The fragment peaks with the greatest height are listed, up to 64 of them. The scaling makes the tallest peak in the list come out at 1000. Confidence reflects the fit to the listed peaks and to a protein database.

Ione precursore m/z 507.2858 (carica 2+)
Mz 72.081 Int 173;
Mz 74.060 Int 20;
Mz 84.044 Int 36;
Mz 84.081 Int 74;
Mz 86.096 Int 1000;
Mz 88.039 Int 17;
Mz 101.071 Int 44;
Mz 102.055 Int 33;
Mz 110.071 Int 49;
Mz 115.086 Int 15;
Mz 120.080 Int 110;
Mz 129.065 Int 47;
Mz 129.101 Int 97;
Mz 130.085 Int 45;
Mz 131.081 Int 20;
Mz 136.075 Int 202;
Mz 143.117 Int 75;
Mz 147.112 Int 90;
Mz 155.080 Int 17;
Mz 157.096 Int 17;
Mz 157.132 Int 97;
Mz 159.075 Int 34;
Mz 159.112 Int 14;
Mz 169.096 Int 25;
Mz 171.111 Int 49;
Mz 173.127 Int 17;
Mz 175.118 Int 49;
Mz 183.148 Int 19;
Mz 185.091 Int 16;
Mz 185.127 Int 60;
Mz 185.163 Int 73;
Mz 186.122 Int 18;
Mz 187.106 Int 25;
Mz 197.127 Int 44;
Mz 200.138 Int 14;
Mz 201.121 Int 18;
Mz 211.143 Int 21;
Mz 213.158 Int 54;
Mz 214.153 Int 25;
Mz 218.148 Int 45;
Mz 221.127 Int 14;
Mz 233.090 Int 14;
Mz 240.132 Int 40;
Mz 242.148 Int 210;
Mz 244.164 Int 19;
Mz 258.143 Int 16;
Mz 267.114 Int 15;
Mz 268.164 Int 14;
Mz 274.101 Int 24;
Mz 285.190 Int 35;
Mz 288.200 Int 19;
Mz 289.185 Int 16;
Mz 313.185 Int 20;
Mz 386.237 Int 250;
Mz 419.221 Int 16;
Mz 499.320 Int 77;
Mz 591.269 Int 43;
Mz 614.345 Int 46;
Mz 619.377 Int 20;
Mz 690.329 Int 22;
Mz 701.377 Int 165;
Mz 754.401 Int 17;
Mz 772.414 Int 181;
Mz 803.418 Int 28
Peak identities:
mz,ion
84.081,imm(K-NH3)
86.096,imm(L/I)
88.039,imm(D)
101.071,a2+
129.065,b2+
129.101,y1-H2O+
130.085,y1-NH3+
131.081,int(AS-CO)
143.117,int(GL-CO)
147.112,y1+
157.132,int(LA-CO)
159.075,int(AS)
169.096,int(PA)
171.111,int(GL)
183.148,int(LP-CO)
185.127,int(LA)
200.138,y2-H2O+
201.121,y2-NH3+
211.143,int(LP)
214.153,a3+
218.148,y2+
240.132,int(PAA)
242.148,b3+
274.101,int(ASD)
285.190,a4+
289.185,y3+
313.185,b4+
386.237,y4+
499.320,y5+
614.345,y6+
701.377,y7+
754.401,y8-H2O+
772.414,y8+
Rank 1: AGLASDLPAAK
Confidence: very strong, 99%
Modifications: none; Formula: C44H76N12O15; Calculated mass: 1012.5553 Da; Mass error: +1.7 ppm; Intensity explained: 71%; Backbone bonds with an ion: 9 of 10; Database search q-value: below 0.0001; Source protein: LIM domain and actin-binding protein 1-like (LOC115584052, A0A671YEX2); Location: 248-258; Protein's organism: Sparus aurata; Measured neutral mass: 1012.557 Da; Residues whose order the peaks leave open: A1-G2

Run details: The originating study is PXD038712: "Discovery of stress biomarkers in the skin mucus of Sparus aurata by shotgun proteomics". The specimen is from Sparus aurata. Experimental condition: material: skin mucus; treatment: hypoxia. Enzymatic digestion was performed using trypsin. Instrument = Q Exactive.